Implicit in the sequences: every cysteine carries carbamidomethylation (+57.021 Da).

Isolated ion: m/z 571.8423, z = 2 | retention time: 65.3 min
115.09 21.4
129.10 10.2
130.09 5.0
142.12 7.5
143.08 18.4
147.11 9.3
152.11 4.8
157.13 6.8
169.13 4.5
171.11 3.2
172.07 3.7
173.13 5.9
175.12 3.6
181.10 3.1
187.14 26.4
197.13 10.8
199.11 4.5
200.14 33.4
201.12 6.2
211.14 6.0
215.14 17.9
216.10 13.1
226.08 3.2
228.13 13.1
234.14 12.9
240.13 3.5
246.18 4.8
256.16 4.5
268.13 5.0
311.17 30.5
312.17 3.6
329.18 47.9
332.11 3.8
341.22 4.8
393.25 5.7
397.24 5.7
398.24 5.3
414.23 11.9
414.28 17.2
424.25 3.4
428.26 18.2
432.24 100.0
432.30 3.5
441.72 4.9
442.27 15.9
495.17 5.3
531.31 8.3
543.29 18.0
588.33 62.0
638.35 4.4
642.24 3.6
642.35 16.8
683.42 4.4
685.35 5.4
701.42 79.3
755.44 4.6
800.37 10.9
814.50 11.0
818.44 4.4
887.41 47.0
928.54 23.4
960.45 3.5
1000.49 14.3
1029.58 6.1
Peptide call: LTNIIGVPTSK
Certainty: 99%
Mass error: -0.5 ppm | Bonds covered: 9 of 10 | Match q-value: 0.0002 | Protein's organism: Marchantia polymorpha | Measured neutral mass: 1141.670 Da | Residues whose order the peaks leave open: P8-T9
Identified fragments:
* 147.11 = y1
* 234.14 = y2
* 432.24 = y4
* 531.31 = y5
* 588.33 = y6
* 701.42 = y7
* 814.50 = y8
* 928.54 = y9
* 1029.58 = y10
* 215.14 = b2
* 329.18 = b3
* 442.27 = b4
* 129.10 = y1-18
* 130.09 = y1-17
* 414.23 = y4-18
* 197.13 = b2-18
* 311.17 = b3-18
* 424.25 = b4-18
* 187.14 = a2
* 171.11 = internal IG
* 181.10 = internal PT-18
* 199.11 = internal PT
* 200.14 = internal NI-28
* 216.10 = internal TN
* 228.13 = internal NI
* 341.22 = internal NII
* 398.24 = internal NIIG
Probably co-isolated: EKLEAAGCTLVDVPGR, charge 3, m/z 572.30; its peaks: y1 175.12, y4 428.26, y5 543.29, y6 642.35, y7 755.44

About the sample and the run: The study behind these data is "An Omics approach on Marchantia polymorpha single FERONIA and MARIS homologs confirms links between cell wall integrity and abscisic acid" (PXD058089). Species: Marchantia polymorpha. Conditions of this sample: run type: fraction series; material: thallus with rhizoids; pooled conditions: Tak-1, Tak-2, Mpfer-1, Mpmri-1; extract: strong cation exchange fractionation; fraction: SCX fraction 6. Digestion of the proteins employed trypsin. MS/MS on Q Exactive Plus, fragmentation by HCD.